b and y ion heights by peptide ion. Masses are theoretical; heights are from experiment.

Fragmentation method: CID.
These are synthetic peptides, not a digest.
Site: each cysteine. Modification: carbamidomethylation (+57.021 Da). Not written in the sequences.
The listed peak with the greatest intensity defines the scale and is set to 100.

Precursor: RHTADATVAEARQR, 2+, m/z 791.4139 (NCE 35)
294.167 1 b2
303.178 2 y2
526.760 2 b10^2+
530.316 12 y4
581.279 53 b5
640.329 4 b12^2+
652.316 2 b6
704.358 37 b13^2+
713.363 100 y13^2+
753.364 3 b7
1001.549 34 y9
1052.512 20 b10
1123.549 1 b11
1279.650 1 b12
1288.660 2 y12
1407.709 5 b13

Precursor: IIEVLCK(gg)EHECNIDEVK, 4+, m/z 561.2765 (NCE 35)
227.175 6 b2
246.181 3 y2
356.218 1 b3
424.856 1 y10^3+
455.286 2 b4
490.251 6 y4
505.568 1 y11^3+
509.243 1 b11^3+
547.257 3 b12^3+
584.952 2 b13^3+
596.607 7 y13^3+
603.335 1 y5
623.294 1 b14^3+
629.629 8 y14^3+
636.780 2 y10^2+
672.644 100 y15^3+
699.331 1 b16^3+
710.338 18 y16^3+
728.401 1 b6
757.849 4 y11^2+
820.382 1 b12^2+
837.864 6 y12^2+
877.408 2 y7
894.406 5 y13^2+
943.940 1 y14^2+

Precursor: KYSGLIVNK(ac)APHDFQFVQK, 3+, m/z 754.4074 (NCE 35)
275.171 6 y2
292.166 5 b2
374.240 3 y3
379.198 2 b3
381.231 1 b7^2+
436.219 2 b4
438.253 1 b8^2+
521.308 6 y4
523.306 10 b9^2+
524.764 11 y8^2+
549.303 9 b5
558.824 1 b10^2+
573.291 28 y9^2+
607.351 3 b11^2+
608.809 6 y10^2+
649.367 3 y5
662.387 16 b6
675.880 8 b12^2+
693.862 8 y11^2+
733.394 11 b13^2+
761.456 4 b7
796.435 12 y6
800.418 35 y13^2+
806.928 3 b14^2+
856.960 45 y14^2+
870.957 16 b15^2+
875.499 6 b8
911.462 13 y7
913.502 11 y15^2+
942.012 25 y16^2+
944.491 24 b16^2+
985.528 100 y17^2+
994.025 27 b17^2+
1045.604 6 b9
1048.521 8 y8
1058.055 34 b18^2+
1067.060 99 y18^2+
1116.641 16 b10
1145.574 53 y9
1216.611 9 y10
1386.716 2 y11
1500.759 3 y12
1599.828 1 y13

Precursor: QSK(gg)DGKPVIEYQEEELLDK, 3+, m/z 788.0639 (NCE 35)
244.658 2 y4^2+
262.140 18 y2
309.179 2 y5^2+
315.646 2 b5^2+
373.700 4 y6^2+
375.224 25 y3
379.693 1 b6^2+
428.220 5 b7^2+
438.221 2 y7^2+
458.236 7 b3
477.754 3 b8^2+
488.308 27 y4
502.251 11 y8^2+
534.296 13 b9^2+
573.263 6 b4
583.782 42 y9^2+
598.817 11 b10^2+
617.350 20 y5
630.284 8 b5
648.304 15 y10^2+
680.349 15 b11^2+
704.846 20 y11^2+
744.378 100 b12^2+
746.393 47 y6
754.380 7 y12^2+
758.379 16 b6
802.906 53 y13^2+
808.899 8 b13^2+
855.432 5 b7
866.954 9 y14^2+
873.421 7 b14^2+
875.436 81 y7
895.465 61 y15^2+
937.942 10 b15^2+
952.978 25 y16^2+
954.500 5 b8
994.484 9 b16^2+
1003.494 59 y8
1051.026 27 b17^2+
1067.584 6 b9
1074.047 16 y17^2+
1108.540 9 b18^2+
1117.563 13 y18^2+
1166.558 67 y9
1295.600 43 y10
1408.684 15 y11
1604.805 2 y13

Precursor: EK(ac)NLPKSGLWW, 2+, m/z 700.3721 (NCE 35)
205.097 2 y1
300.155 4 b2
312.671 1 b5^2+
391.176 10 y2
414.198 4 b3
420.235 2 b7^2+
527.282 17 b4
550.798 2 y9^2+
561.282 1 y4
598.327 19 b10^2+
624.335 1 b5
635.851 5 y10^2+
648.314 3 y5
752.430 1 b6
776.409 2 y6
839.462 1 b7
873.462 100 y7
896.484 2 b8
986.546 5 y8
1009.568 11 b9
1100.589 14 y9
1195.647 10 b10

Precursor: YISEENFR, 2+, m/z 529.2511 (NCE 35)
277.155 25 b2
322.187 1 y2
364.187 2 b3
391.177 2 y6^2+
436.230 3 y3
447.719 1 y7^2+
493.229 2 b4
565.273 6 y4
694.315 5 y5
781.348 100 y6
894.432 1 y7

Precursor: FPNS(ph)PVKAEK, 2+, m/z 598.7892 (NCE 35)
245.128 9 b2
276.155 14 y2
287.682 4 y5^2+
336.208 4 y6^2+
347.193 26 y3
359.171 14 b3
419.707 22 y7^2+
425.697 11 b7^2+
461.215 4 b8^2+
475.287 28 y4
476.729 100 y8^2+
525.255 59 y9^2+
526.170 39 b4
574.356 25 y5
623.223 2 b5
671.409 42 y6
722.291 7 b6
838.407 14 y7
850.386 21 b7
921.423 17 b8
952.450 27 y8
1049.503 9 y9
1050.466 35 b9